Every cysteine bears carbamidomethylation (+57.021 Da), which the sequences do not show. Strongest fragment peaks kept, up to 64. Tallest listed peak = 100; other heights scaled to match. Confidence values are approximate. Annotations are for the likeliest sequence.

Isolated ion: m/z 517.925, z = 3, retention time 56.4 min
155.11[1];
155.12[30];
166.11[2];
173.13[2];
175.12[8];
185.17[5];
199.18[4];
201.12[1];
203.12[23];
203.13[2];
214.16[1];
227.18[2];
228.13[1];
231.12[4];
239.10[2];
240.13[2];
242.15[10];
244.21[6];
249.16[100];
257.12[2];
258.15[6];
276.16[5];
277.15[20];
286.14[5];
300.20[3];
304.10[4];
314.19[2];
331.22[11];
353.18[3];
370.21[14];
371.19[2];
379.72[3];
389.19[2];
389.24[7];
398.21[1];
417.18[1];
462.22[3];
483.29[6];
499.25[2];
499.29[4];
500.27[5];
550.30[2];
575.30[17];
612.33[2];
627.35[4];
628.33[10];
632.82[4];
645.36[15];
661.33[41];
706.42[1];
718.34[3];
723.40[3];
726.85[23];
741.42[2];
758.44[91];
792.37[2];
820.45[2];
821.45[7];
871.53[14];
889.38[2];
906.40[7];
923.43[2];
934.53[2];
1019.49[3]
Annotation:
* 175.12 = y1 +R
* 331.22 = y2 +R
* 166.11 = y2²⁺
* 923.43 = y7
* 462.22 = y7²⁺
* 575.30 = y9²⁺ +IL
* 632.82 = y10²⁺ +D
* 661.33 = y11²⁺ +G
* 726.85 = y12²⁺ +M
* 231.12 = b2 +VM
* 314.19 = y2-NH3
* 792.37 = y6-NH3
* 906.40 = y7-NH3
* 1019.49 = y8-NH3
* 718.34 = y12-NH3²⁺
* 203.12 = a2
* 286.14 = GDI internal
* 304.10 = MGD internal
* 417.18 = MGDI internal
Best match: VMGDILNYEADRR (0.99)
Modified residues: none
Monoisotopic mass: 1550.7511 Da
Matched intensity: 29%
Backbone bonds with an ion: 7 of 12
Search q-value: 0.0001
Protein: V-type proton ATPase subunit (EHI_106350, C4M399)
Observed mass: 1550.753 Da
Probable co-eluting peptide: YILQQLEK, 2+, precursor 517.80. Ions: y2 276.16, b2 277.15, y3 389.24, y5 645.36, y6 758.44, y7 871.53

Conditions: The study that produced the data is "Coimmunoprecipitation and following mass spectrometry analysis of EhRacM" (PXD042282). The sample originates from Entamoeba histolytica HM-1:IMSS. Recorded for this sample: strain: HM-1:IMSS; material: trophozoites; genotype: empty vector (pEhEx-HA mock); treatment: DSP crosslinking; medium: BIS medium; extract: anti-HA co-immunoprecipitation eluate. Proteins were cut into peptides with trypsin. Data acquired on Orbitrap Fusion Lumos.